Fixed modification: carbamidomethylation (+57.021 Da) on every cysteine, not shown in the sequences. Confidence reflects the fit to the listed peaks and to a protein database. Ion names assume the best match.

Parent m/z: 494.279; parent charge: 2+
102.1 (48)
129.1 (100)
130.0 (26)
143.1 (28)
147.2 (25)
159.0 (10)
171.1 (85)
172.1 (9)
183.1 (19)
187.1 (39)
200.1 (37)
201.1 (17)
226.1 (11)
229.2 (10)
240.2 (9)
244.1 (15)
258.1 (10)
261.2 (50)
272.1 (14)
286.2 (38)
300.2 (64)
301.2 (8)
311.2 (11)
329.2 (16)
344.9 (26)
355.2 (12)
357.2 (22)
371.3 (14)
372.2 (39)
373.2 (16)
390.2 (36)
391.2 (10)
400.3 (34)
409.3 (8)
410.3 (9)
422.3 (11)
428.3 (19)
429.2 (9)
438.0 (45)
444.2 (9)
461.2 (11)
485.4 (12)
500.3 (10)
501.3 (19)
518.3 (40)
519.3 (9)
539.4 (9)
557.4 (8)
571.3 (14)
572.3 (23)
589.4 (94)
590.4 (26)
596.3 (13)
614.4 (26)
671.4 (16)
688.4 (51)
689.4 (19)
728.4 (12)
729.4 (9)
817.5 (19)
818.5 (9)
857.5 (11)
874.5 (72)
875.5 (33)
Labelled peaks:
- y(1), 147.2
- y(2), 261.2
- y(3), 390.2
- y(4), 518.3
- y(5), 589.4
- y(6), 688.4
- y(6)²⁺, 344.9
- y(7), 817.5
- y(7)²⁺, 409.3
- y(8), 874.5
- y(8)²⁺, 438.0
- b(2), 171.1
- b(3), 300.2
- y(1)-H2O, 129.1
- y(4)-H2O, 500.3
- y(4)-NH3, 501.3
- y(5)-H2O, 571.3
- y(5)-NH3, 572.3
- y(6)-NH3, 671.4
- y(8)-NH3, 857.5
- a(2), 143.1
- a(3), 272.1
- precursor-H2O²⁺, 485.4
- y(3) iso1, 391.2
- y(4) iso1, 519.3
- y(5) iso1, 590.4
- y(6) iso1, 689.4
- y(7) iso1, 818.5
- y(8) iso1, 875.5
Hits: {"LGEVAKENK": "99%"}
Modified residues: none
Molecular formula: C42H74N12O15
Share of listed intensity explained: 61%
Bonds covered: 8 of 8
Protein match: Cytochrome c oxidase subunit V, putative (Tb09.160.1820, Q38FK9)
Location: 64-72
Neutral mass: 986.543 Da

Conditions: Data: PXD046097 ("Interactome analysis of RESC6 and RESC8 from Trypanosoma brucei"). The sample comes from Trypanosoma brucei. Conditions of this sample: strain: procyclic form 29-13; material: mitochondrial extract; extract: streptavidin pulldown of biotinylated proteins; genotype: RESC8-TurboID, RESC14 RNAi. Proteins were subjected to digestion with trypsin. Instrument = Orbitrap Fusion Lumos; fragmentation = HCD. Low-resolution MS/MS; allow 0.5 m/z on fragment masses.